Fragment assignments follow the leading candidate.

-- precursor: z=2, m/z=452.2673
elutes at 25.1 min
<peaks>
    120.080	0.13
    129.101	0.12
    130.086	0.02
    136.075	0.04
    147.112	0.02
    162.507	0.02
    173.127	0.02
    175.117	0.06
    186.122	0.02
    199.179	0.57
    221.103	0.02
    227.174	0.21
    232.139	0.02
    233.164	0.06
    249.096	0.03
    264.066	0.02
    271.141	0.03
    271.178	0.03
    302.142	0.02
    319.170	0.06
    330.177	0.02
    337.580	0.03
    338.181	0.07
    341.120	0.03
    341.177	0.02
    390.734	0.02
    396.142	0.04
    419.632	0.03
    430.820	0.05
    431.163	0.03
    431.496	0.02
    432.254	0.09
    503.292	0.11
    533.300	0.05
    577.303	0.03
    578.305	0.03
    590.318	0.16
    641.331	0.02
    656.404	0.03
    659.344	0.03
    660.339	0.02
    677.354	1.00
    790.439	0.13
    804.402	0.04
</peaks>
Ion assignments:
| m/z | ion |
|---|---|
| 175.117 | y1 |
| 232.139 | y2 |
| 319.170 | y3 |
| 432.254 | y4 |
| 503.292 | y5 |
| 590.318 | y6 |
| 677.354 | y7 |
| 790.439 | y8 |
| 227.174 | b2 |
| 302.142 | y3-17 |
| 659.344 | y7-18 |
| 330.177 | y7-18^2 |
| 199.179 | a2 |
Proposed sequence: LLSSAISGR - 99%
Modified residues: none; Formula: C38H70N12O13; Theoretical neutral mass: 902.5185 Da; Precursor error: +1.7 ppm; Explained intensity: 68%; Bond coverage: 8 of 8; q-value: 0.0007; Protein match: SWI/SNF-related matrix-associated actin-dependent regulator of chromatin subfamily A containing DEAD/H box 1 homolog (smrd-1, G5EDG2); Protein's organism: Caenorhabditis elegans; Precursor neutral mass: 902.520 Da

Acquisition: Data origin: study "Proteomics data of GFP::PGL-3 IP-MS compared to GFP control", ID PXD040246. The sample under study is from Caenorhabditis elegans. Experimental condition: material: embryos; treatment: heat stress (26 °C); extract: GFP-Trap immunoprecipitation. The protease here was trypsin. Run on Orbitrap Exploris 480, fragmented with HCD.